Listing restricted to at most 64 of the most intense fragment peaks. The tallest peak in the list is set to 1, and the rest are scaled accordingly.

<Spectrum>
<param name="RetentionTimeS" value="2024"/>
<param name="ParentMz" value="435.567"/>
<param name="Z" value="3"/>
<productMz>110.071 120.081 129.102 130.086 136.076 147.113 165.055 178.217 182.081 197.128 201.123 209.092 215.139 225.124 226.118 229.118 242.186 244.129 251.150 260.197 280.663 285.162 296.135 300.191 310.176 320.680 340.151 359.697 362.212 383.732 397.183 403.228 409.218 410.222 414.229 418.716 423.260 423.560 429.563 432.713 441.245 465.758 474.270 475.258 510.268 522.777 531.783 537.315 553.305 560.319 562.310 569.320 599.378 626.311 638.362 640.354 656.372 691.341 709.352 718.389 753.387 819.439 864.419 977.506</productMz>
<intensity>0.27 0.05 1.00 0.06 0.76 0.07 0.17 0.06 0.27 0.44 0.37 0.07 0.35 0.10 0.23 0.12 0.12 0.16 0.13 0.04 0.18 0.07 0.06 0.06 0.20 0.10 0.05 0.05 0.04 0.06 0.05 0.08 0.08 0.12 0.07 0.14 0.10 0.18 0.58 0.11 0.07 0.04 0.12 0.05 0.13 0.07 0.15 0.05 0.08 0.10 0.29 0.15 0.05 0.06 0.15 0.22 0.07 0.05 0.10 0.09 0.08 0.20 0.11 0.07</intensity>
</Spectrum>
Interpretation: ELDKTGTHLKY
Confidence: confident, 99%
Alternatives: none
Modified residues: none
Molecular formula: C58H93N15O19
Calculated monoisotopic mass: 1303.6772 Da
Share of listed intensity explained: 57%
Source protein: Dystonin (DST, Q03001)
Residues: 6654-6664
Order taken from the database: E1-L2, G6-T7
Assigned peaks:
182.081 y1
310.176 y2
423.260 y3
560.319 y4
280.663 y4++
718.389 y6
359.697 y6++
819.439 y7
410.222 y7++
474.270 y8++
531.783 y9++
562.310 b10++
465.758 y8-NH3++
522.777 y9-H2O++
225.124 b2-H2O
340.151 b3-H2O
626.311 b6-H2O
864.419 b8-H2O
432.713 b8-H2O++
977.506 b9-H2O
553.305 b10-H2O++
215.139 a2
429.563 prec-H2O+++
201.123 LD-CO internal
229.118 LD internal
242.186 LK internal
244.129 DK internal
251.150 HL internal
296.135 GTH internal
397.183 TGTH internal
409.218 GTHL internal
110.071 immonium H
136.076 immonium Y

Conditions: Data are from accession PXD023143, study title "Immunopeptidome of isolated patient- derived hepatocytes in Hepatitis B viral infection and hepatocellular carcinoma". The specimen is from Homo sapiens. Recorded for this sample: extract: HLA-I bound peptides (immunoprecipitation). The workflow contained no protease digestion step. MS2 spectra: HCD, acquired on Orbitrap Fusion Lumos.